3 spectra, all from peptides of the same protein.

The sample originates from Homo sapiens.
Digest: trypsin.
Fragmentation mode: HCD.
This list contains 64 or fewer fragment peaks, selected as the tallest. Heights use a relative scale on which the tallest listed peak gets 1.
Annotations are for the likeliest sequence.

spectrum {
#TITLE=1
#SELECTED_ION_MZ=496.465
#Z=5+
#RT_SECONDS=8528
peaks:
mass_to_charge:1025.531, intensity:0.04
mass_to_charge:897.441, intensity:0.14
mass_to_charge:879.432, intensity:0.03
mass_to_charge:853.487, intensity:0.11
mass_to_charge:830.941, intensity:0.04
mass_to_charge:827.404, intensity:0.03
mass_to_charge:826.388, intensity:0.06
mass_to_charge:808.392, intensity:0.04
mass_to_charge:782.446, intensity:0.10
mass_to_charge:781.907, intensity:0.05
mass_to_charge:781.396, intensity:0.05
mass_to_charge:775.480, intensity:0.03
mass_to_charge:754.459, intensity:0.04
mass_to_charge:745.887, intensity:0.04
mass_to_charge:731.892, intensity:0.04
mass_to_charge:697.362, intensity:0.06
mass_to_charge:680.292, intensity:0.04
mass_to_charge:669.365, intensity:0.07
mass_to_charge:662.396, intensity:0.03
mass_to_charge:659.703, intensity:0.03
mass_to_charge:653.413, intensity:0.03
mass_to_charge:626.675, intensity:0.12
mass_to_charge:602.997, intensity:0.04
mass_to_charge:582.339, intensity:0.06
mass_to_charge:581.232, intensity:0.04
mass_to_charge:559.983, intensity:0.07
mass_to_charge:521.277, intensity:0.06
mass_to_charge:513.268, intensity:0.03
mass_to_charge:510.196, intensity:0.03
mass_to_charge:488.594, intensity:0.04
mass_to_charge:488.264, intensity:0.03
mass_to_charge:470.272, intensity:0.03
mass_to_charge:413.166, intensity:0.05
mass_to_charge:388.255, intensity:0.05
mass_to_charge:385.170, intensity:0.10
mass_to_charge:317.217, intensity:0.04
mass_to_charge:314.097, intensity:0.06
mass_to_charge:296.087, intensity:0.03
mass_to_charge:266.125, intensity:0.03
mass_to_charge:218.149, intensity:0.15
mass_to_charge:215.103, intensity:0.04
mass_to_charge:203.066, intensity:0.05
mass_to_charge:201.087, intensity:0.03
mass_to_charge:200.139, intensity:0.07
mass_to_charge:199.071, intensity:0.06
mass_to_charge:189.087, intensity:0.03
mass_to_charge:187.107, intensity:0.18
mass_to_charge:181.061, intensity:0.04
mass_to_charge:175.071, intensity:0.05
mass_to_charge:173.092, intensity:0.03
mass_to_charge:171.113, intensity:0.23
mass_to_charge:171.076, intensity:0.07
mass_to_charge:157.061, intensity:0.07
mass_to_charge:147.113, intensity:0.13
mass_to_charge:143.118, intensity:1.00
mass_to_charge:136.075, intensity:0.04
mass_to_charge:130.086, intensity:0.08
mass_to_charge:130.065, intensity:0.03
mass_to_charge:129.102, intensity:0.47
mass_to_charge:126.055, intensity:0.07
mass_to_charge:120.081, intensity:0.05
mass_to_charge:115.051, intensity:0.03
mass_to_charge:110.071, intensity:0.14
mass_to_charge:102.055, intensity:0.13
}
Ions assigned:
* 147.113 = y1
* 218.149 = y2
* 317.217 = y3
* 388.255 = y4
* 582.339 = y6
* 697.362 = y7
* 897.441 = y9
* 1025.531 = y10
* 513.268 = y10^2+
* 669.365 = y13^2+
* 559.983 = y16^3+
* 602.997 = y17^3+
* 626.675 = y18^3+
* 659.703 = y19^3+
* 171.113 = b2
* 129.102 = y1-H2O
* 130.086 = y1-NH3
* 200.139 = y2-H2O
* 808.392 = y8-H2O
* 879.432 = y9-H2O
* 143.118 = a2
* 173.092 = internal-AE-CO
* 175.071 = internal-SD-CO
* 187.107 = internal-DV-CO
* 201.087 = internal-AE
* 203.066 = internal-SD
* 215.103 = internal-DV
* 266.125 = internal-GHA
* 470.272 = internal-AELR
* 102.055 = imm E
* 110.071 = imm H
Best candidate: GLESDVAELRAQLAKAEDGHAVAK
Certainty: firm
Next best: n/a

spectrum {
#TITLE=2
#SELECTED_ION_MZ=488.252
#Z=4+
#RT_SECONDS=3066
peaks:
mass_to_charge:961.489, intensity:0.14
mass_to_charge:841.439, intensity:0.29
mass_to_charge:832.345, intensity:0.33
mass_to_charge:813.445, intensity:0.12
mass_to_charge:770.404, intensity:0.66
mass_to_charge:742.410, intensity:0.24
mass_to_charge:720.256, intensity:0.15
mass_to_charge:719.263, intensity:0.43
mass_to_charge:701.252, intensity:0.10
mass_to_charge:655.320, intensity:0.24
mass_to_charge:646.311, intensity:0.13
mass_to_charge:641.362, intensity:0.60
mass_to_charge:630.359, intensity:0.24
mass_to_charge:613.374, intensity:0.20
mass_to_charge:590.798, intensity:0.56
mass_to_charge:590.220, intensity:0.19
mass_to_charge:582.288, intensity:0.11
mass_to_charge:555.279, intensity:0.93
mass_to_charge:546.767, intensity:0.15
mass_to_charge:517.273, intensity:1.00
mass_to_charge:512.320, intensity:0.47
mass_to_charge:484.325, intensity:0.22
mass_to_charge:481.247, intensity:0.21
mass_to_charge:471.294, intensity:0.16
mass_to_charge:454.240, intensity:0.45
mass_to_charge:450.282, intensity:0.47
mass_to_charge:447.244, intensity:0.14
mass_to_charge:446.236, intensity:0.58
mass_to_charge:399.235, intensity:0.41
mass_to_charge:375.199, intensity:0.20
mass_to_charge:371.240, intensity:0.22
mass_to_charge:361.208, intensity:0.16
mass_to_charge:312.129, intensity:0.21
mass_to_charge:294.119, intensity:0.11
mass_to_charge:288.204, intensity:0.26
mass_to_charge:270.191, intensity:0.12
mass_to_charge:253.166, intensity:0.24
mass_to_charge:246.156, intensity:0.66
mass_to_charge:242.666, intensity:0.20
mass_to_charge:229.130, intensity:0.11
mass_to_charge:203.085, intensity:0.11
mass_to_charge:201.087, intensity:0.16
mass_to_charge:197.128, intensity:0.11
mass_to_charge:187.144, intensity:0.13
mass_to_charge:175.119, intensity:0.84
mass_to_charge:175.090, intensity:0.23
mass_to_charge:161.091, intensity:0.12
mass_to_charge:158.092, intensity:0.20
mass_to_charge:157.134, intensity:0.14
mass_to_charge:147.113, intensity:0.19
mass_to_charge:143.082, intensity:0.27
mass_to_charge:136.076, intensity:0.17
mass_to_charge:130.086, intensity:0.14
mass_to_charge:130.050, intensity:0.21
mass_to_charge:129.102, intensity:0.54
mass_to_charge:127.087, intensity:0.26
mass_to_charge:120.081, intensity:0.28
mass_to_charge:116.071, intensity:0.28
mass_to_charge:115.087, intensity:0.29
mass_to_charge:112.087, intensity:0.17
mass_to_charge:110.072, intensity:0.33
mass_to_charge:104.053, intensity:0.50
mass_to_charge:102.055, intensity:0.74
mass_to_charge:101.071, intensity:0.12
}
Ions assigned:
* 175.119 = y1
* 450.282 = y3
* 361.208 = y5^2+
* 454.240 = y7^2+
* 555.279 = y9^2+
* 590.798 = y10^2+
* 655.320 = y11^2+
* 270.191 = b2
* 399.235 = b3
* 512.320 = b4
* 641.362 = b5
* 770.404 = b6
* 841.439 = b7
* 158.092 = y1-NH3
* 961.489 = y8-NH3
* 481.247 = y8-NH3^2+
* 546.767 = y9-NH3^2+
* 582.288 = y10-NH3^2+
* 646.311 = y11-H2O^2+
* 253.166 = b2-NH3
* 127.087 = b2-NH3^2+
* 371.240 = a3
* 484.325 = a4
* 742.410 = a6
* 813.445 = a7
* 175.090 = internal-AM-CO
* 201.087 = internal-EA
* 203.085 = internal-AM
* 102.055 = imm E
* 104.053 = imm M
* 112.087 = imm R-NH3
* 120.081 = imm F
Best candidate: IRELEEAMAGERDKFR
Certainty: firm
Next best: n/a

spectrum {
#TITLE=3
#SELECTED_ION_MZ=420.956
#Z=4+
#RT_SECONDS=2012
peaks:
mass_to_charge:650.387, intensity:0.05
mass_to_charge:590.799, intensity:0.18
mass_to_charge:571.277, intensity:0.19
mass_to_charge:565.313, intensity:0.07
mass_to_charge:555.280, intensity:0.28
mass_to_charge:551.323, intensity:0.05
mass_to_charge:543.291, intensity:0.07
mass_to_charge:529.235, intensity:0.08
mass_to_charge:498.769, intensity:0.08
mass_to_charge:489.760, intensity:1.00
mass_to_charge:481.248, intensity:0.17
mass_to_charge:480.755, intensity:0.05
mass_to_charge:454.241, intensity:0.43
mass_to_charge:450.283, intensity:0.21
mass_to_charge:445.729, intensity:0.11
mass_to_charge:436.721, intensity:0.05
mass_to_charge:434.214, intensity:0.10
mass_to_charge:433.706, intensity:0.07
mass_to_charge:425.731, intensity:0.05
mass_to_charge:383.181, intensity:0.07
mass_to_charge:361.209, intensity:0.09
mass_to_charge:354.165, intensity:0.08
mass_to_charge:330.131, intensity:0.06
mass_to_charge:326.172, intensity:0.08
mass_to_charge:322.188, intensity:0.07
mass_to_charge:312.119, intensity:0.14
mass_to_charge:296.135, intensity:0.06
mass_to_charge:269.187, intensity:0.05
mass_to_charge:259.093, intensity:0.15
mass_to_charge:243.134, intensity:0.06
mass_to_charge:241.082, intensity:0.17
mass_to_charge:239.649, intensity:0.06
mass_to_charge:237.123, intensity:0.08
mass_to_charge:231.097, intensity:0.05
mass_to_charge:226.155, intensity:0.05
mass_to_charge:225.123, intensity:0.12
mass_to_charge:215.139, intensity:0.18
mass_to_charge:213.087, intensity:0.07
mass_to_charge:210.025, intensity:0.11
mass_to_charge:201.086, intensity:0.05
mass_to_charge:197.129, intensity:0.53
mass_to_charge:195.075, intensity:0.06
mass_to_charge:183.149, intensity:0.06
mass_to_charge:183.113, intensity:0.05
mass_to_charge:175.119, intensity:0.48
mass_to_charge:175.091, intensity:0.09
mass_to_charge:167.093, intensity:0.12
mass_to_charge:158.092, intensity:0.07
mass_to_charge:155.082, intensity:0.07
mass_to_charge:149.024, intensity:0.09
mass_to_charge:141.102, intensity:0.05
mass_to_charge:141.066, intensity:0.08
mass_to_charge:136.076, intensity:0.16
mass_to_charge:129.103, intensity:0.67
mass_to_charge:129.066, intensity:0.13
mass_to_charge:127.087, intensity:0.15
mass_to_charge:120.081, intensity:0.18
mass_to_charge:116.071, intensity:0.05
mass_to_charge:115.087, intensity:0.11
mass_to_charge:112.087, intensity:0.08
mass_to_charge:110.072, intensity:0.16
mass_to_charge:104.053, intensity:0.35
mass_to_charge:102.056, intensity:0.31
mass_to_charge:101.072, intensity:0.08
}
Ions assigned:
* 175.119 = y1
* 322.188 = y2
* 450.283 = y3
* 565.313 = y4
* 361.209 = y5^2+
* 425.731 = y6^2+
* 454.241 = y7^2+
* 489.760 = y8^2+
* 555.280 = y9^2+
* 590.799 = y10^2+
* 243.134 = b2
* 158.092 = y1-NH3
* 445.729 = y7-NH3^2+
* 480.755 = y8-H2O^2+
* 481.248 = y8-NH3^2+
* 225.123 = b2-H2O
* 354.165 = b3-H2O
* 102.056 = a1
* 215.139 = a2
* 101.072 = internal-AG-CO
* 129.066 = internal-AG
* 201.086 = internal-EA
* 231.097 = internal-EE-CO
* 241.082 = internal-EE-H2O
* 259.093 = internal-EE
* 312.119 = internal-EEA-H2O
* 330.131 = internal-EEA
* 104.053 = imm M
* 112.087 = imm R-NH3
* 120.081 = imm F
Best candidate: ELEEAMAGERDKFR
Certainty: firm
Next best: n/a

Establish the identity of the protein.
Lamin-B2 (LMNB2, Q03252).

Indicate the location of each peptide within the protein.
GLESDVAELRAQLAKAEDGHAVAK (172-195), IRELEEAMAGERDKFR (335-350), ELEEAMAGERDKFR (337-350).

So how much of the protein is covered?
40 of 620 residues covered (6%).